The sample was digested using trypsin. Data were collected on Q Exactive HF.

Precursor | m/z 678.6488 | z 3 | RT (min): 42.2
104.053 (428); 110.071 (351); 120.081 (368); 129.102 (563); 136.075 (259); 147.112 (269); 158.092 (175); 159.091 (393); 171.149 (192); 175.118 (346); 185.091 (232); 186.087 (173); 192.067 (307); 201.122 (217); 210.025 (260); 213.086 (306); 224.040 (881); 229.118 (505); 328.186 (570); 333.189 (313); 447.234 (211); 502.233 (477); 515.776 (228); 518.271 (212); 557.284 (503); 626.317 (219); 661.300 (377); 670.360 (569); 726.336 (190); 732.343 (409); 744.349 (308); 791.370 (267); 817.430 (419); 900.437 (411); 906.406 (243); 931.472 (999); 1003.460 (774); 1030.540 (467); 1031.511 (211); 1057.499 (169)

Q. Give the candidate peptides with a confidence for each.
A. KEGEVNSVGMPDSWANWK
Confidence: near certain

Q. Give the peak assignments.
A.
  104.053 M immonium
  129.102 y1-H2O
  147.112 y1
  159.091 W immonium
  333.189 y2
  447.234 y3
  502.233 y8²⁺
  518.271 y4
  726.336 b7-H2O
  744.349 b7
  900.437 b9
  906.406 y7
  1003.460 y8
Likely also present: LDVVNFISHGTR [z=2] - y1 175.118, b2 229.118, b3 328.186, y6 670.360, y7 817.430, y8 931.472, y9 1030.540